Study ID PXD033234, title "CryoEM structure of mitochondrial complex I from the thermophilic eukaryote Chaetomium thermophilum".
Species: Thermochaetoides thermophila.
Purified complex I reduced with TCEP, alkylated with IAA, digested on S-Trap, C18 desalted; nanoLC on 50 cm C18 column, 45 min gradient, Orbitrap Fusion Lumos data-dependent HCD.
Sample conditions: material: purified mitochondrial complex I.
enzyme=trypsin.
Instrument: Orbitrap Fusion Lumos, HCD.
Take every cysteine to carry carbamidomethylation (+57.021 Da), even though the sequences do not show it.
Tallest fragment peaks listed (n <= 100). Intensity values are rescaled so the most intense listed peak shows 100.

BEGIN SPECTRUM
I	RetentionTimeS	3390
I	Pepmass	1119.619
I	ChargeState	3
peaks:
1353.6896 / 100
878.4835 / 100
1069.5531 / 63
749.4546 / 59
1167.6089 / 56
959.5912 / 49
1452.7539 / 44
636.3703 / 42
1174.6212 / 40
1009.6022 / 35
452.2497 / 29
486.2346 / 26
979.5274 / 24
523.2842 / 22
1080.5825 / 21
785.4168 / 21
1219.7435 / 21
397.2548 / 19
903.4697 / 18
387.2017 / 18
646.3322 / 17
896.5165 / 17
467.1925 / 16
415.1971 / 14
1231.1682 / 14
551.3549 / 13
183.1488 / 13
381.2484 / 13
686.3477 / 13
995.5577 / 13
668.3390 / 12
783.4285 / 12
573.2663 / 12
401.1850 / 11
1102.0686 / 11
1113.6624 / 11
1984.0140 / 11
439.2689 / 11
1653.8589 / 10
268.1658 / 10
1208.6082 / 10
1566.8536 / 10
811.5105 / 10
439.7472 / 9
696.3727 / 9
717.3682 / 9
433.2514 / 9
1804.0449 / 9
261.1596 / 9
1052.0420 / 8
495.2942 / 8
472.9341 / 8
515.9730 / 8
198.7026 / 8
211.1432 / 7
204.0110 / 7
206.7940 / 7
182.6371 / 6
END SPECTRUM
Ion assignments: 183.1488: LP-CO internal; 211.1432: LP internal; 261.1596: b2; 268.1658: PVA internal; 381.2484: PVAL internal; 397.2548: y3; 415.1971: PGPY internal; 439.7472: y8++; 452.2497: PTGPV internal; 486.2346: PGPYA internal; 523.2842: PTGPVA internal; 573.2663: PGPYAS internal; 668.3390: y12-H2O++; 783.4285: b8; 878.4835: y8; 896.5165: b9; 979.5274: y9; 1009.6022: b10; 1069.5531: y20++; 1080.5825: y10; 1167.6089: y11; 1174.6212: y22++; 1219.7435: b12; 1231.1682: y23++; 1353.6896: y12; 1452.7539: y13; 1984.0140: y18
First choice: FLPTGPVALLPLPGPYASLVWSTTPQNAAHLK (prob. 0.90)
Modifications: none
Theoretical neutral mass: 3355.8333 Da
Explained intensity: 62%
Bonds covered: 13 of 31
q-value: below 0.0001
Order not shown by the fragments: F1-L2, P3-A8, P11-L12, P13-G14, P15-L19, P25-A29, H30-K32